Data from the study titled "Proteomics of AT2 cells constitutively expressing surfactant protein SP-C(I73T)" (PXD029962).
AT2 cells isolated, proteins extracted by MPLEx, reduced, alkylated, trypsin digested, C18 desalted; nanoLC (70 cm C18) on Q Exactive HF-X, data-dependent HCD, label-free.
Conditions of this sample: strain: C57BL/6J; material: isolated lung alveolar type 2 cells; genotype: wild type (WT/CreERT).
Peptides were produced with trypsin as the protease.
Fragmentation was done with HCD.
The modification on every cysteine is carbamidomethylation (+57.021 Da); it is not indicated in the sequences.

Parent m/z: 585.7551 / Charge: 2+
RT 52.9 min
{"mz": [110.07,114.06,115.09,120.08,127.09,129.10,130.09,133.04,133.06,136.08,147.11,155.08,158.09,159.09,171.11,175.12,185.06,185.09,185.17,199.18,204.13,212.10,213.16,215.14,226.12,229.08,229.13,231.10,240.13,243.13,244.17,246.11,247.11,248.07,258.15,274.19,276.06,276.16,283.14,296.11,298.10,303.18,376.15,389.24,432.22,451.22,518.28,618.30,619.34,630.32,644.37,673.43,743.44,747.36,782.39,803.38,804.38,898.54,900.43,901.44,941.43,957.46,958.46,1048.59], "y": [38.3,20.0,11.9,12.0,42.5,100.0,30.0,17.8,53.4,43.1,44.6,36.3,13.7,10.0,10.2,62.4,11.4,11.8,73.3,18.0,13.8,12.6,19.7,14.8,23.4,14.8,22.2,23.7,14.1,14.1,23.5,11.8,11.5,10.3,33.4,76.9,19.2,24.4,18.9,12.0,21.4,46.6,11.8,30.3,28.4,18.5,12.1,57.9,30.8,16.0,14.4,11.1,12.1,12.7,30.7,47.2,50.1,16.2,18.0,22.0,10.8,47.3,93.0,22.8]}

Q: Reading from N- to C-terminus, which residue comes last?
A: Lysine (K)

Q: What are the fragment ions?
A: 147.11 = y1 +K, 276.16 = y2 +E, 389.24 = y3 +L, 518.28 = y4 +E, 619.34 = y5 +T, 782.39 = y6 +Y, 114.06 = b1 +(+42.01)-A, 229.08 = b2 +D, 129.10 = y1-H2O, 130.09 = y1-NH3, 258.15 = y2-H2O, 133.04 = immonium C(cam), 136.08 = immonium Y

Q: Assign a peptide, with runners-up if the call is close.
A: (+42.01)-ADCYTELEK
Chance of being right: 99%
Apparently also in the isolation window: LVGPGQWEGAR, charge 2, m/z 585.31; its peaks: 175.12 = y1, 213.16 = b2, 303.18 = y3, 432.22 = y4, 618.30 = y5, 803.38 = y7, 900.43 = y8, 957.46 = y9